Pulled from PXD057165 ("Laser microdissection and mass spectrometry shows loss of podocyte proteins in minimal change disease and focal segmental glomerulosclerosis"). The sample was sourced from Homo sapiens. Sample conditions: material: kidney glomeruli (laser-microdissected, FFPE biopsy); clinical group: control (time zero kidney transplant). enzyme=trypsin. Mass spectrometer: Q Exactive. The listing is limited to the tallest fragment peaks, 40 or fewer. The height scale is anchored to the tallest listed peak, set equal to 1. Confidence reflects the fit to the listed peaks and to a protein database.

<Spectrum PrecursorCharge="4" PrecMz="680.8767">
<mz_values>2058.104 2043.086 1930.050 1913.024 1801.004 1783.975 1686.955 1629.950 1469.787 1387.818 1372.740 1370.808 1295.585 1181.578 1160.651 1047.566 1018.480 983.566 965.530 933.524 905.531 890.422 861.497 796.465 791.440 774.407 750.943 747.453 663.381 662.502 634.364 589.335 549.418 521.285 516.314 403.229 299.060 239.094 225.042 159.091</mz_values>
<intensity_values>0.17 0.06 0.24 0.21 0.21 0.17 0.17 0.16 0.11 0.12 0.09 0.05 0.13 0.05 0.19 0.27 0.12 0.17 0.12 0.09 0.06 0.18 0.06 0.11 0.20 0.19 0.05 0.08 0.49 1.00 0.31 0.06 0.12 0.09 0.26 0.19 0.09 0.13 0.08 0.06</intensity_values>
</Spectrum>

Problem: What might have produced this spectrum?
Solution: IQVRLGEHNIKVLEGNEQFINAAK
Assignment confidence: confident
Other candidates: n/a

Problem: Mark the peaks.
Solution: 403.229: y4 | 516.314: y5 +I | 663.381: y6 +F | 791.440: y7 +Q | 796.465: b7 | 933.524: b8 +H | 1047.566: b9 +N | 1160.651: b10 +I | 1387.818: b12 +KV | 1629.950: b14 +LE | 1686.955: b15 +G | 1801.004: b16 +N | 1930.050: b17 +E | 965.530: b17++ | 2058.104: b18 +Q | 774.407: y7-NH3 | 1783.975: b16-NH3 | 1913.024: b17-NH3 | 905.531: a8

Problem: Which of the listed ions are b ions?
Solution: b7, b8, b9, b10, b12, b14, b15, b16, b17 and b18.

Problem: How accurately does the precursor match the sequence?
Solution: Calculated m/z 680.8765 implies an error of +0.3 ppm.

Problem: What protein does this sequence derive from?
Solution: Trypsin-3 (PRSS3, P35030), residues 126 to 149.

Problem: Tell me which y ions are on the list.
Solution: y4, y5, y6 and y7.